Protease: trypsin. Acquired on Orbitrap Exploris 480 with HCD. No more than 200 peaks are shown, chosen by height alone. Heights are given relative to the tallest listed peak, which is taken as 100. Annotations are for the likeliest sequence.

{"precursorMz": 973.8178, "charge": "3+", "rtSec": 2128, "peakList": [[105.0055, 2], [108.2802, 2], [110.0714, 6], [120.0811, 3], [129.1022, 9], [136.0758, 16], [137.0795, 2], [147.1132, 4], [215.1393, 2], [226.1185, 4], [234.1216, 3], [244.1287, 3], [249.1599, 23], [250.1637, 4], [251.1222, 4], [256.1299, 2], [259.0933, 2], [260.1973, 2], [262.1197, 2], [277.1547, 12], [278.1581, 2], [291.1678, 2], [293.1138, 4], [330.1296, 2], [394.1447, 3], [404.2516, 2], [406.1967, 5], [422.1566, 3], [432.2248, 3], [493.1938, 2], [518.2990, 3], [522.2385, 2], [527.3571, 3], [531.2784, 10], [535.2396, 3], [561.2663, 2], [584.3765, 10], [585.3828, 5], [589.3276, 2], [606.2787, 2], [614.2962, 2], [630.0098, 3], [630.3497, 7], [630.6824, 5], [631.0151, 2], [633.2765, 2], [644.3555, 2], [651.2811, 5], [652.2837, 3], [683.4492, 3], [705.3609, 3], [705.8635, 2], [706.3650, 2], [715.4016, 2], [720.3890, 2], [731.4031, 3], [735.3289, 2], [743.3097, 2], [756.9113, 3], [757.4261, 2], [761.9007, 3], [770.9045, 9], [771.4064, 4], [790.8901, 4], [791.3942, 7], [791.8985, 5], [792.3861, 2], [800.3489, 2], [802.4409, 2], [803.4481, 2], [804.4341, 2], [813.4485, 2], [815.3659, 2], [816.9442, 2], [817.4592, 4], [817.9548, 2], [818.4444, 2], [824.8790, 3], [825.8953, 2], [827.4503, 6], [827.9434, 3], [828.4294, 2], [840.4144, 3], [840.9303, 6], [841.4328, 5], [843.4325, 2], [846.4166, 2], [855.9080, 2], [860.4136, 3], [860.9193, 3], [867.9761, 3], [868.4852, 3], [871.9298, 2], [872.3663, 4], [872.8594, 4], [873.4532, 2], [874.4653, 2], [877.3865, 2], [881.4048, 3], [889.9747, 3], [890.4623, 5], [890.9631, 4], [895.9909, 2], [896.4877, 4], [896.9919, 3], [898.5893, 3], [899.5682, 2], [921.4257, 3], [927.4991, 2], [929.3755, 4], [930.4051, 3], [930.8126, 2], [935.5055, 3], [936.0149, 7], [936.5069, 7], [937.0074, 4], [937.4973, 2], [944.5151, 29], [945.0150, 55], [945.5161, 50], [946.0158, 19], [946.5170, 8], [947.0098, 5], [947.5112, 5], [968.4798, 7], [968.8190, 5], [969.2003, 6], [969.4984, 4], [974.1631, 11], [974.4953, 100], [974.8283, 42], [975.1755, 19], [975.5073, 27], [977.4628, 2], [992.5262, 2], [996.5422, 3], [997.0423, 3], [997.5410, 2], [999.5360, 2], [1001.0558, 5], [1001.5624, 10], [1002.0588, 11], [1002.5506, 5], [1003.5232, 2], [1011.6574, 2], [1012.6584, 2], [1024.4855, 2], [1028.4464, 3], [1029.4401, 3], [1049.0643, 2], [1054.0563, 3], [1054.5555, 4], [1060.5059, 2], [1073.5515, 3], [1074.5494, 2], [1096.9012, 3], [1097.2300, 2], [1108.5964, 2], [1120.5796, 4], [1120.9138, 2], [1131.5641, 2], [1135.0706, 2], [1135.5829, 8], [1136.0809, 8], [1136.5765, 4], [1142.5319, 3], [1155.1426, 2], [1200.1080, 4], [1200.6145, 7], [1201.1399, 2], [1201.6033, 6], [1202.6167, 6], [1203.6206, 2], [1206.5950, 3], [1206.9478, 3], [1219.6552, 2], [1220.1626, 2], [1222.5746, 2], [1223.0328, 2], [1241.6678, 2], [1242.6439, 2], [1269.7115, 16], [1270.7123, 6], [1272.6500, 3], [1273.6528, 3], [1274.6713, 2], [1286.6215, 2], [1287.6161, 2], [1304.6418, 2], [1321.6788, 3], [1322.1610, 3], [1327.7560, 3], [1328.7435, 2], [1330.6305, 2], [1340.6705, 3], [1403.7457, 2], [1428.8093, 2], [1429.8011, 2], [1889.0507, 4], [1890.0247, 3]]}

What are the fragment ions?
y1 147.1132 | y3 291.1678 | y4 404.2516 | y5 518.2990 | y6 589.3276 | y8 731.4031 | y9 802.4409 | y11 944.5151 | y12 1073.5515 | y14 1201.6033 | y15 1272.6500 | y16++ 705.3609 | y19++ 790.8901 | y20++ 840.4144 | y21++ 889.9747 | y25++ 1135.0706 | b3 394.1447 | b4 522.2385 | b5 651.2811 | b7 929.3755 | b8 1028.4464 | y1-H2O 129.1022 | y11-NH3 927.4991 | y22-H2O++ 937.4973 | b5-H2O 633.2765 | b10-H2O 1222.5746 | a2 251.1222 | imm H 110.0714 | imm F 120.0811 | imm Y 136.0758 | imm Y M+1 137.0795 | b5 M+1 652.2837 | y16++ M+1 705.8635 | y16++ M+2 706.3650 | y19++ M+1 791.3942 | y19++ M+2 791.8985 | y9 M+1 803.4481 | y12 M+1 1074.5494 | y14 M+1 1202.6167 | y14 M+2 1203.6206 | y15 M+1 1273.6528

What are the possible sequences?
MFDKEYDVIVVGGGHAGAEAAAAAANLGSK
Confidence: 99%

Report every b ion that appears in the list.
b3, b4, b5, b7 and b8.

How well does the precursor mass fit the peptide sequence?
The theoretical value, m/z 973.8150, yields a relative error of +2.8 ppm.

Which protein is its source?
tRNA uridine 5-carboxymethylaminomethyl modification enzyme MnmG (mnmG, F0RHB4, Cellulophaga lytica), residues 1 to 30.